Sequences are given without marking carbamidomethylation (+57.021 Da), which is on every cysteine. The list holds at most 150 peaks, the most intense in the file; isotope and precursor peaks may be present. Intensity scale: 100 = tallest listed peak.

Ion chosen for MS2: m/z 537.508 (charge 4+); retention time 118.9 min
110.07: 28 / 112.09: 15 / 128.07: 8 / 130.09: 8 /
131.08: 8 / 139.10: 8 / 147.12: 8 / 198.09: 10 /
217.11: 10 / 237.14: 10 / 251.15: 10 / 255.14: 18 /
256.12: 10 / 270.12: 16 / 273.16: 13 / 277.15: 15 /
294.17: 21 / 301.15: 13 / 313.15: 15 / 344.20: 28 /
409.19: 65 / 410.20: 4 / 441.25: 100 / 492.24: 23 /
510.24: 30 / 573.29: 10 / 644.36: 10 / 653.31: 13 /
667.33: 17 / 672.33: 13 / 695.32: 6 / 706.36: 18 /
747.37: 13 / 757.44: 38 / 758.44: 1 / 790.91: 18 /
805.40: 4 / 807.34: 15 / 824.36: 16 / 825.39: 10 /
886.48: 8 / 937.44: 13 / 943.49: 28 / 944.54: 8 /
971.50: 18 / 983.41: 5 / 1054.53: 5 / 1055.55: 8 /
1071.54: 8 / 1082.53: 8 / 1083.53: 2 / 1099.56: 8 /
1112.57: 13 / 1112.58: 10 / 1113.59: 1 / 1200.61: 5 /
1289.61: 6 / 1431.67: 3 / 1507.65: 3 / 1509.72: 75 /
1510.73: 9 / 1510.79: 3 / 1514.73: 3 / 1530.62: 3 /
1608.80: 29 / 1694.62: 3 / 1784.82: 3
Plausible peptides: {"RHDTQGELPRDFGVPAS[+79.9663]GK": "99%"}
Modifications: phosphorylation on S17; Elemental formula: C88H140N29O32P; Calculated monoisotopic mass: 2145.9957 Da; Share of listed intensity explained: 58%; Backbone bonds with an ion: 10 of 18; Order not fixed by the main ion series: R1-H2, Q5-G6, P9-D11, F12-G13, P15-G18
Identified fragments: y5-H3PO4 = 441.25 | b13 = 1509.72 | b3 = 409.19 | b4 = 510.24 | b14 = 1608.80 | imm. H = 110.07 | y4-H3PO4 = 344.20 | b4-H2O = 492.24 | b2 = 294.17 | y14-H3PO4++ = 706.36 | a6 = 667.33 | y5++ = 270.12 | b7 = 824.36 | b8+++ = 313.15 | b7-NH3 = 807.34 | b11++ = 653.31 | y3-H3PO4 = 273.16 | b8 = 937.44 | y11-H3PO4 = 1112.58 | b13 iso1 = 1510.73 | y1 = 147.12 | b6 = 695.32 | b3 iso1 = 410.20 | y11-H3PO4 iso1 = 1113.59

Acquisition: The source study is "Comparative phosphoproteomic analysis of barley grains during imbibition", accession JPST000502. Recorded for this sample: organism: Hordeum vulgare; strain: Golden Promise; material: embryo; extract: phosphopeptide enrichment (HAMMOC, titania). Enzymatic digestion was performed using trypsin. Measured on TripleTOF 5600.